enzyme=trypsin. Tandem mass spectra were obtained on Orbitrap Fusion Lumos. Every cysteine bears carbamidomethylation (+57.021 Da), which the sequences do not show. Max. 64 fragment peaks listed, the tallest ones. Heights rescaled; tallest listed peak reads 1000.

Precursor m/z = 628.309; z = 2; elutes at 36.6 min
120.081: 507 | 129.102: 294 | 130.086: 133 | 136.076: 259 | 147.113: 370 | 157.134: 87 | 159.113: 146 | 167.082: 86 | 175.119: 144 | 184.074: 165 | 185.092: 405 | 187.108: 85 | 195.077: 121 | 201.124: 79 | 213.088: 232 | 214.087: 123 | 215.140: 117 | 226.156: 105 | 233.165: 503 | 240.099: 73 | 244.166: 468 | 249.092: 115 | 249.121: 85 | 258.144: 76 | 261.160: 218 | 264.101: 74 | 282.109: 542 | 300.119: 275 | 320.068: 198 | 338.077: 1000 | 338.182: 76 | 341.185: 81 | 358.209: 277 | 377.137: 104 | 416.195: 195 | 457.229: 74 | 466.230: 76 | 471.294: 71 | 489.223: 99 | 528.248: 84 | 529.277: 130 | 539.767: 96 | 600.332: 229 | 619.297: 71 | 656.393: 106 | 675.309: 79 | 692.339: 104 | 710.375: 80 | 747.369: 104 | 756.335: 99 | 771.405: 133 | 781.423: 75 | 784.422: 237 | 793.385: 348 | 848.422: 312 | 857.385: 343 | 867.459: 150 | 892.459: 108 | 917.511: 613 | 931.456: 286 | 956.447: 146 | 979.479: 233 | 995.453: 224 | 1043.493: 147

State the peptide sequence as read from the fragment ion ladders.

Charge 2+ and m/z 628.309 put the neutral mass of the precursor at 1254.603 Da.

y series from the C-terminal end, starting value H2O + H+ (19.018):
y1 147.113: +128.095 = K
y2 244.166: +97.053 = P
y3 358.209: +114.043 = N
y4 471.294: +113.085 = L/I
y5 600.332: +129.038 = E
y6 747.369: +147.037 = M(+15.99)
y7 848.422: +101.053 = T
y8 995.453: +147.031 = M(+15.99)
Last y ion to MH+: 260.16 = perhaps F + L/I (order unknown)

These steps get as far as [260.16 Da]M(ox)TM(ox)ELNPK, leaving the gaps open. L is written for L/I.

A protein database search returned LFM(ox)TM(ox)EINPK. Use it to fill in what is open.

The gap of 260.16 is LF, calculated 260.152.
Calculated mass 1254.599 Da; observed 1254.603 Da.

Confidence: 99%
Fragment ions: 147.113 is y1, 244.166 is y2, 358.209 is y3, 471.294 is y4, 600.332 is y5, 747.369 is y6, 848.422 is y7, 995.453 is y8, 261.160 is b2, 129.102 is y1-H2O, 130.086 is y1-NH3, 226.156 is y2-H2O, 341.185 is y3-NH3, 784.422 is y7-CH4SO, 416.195 is y7-NH3²⁺, 931.456 is y8-CH4SO, 489.223 is y8-H2O²⁺, 233.165 is a2, 619.297 is precursor-H2O²⁺, 120.081 is Imm-F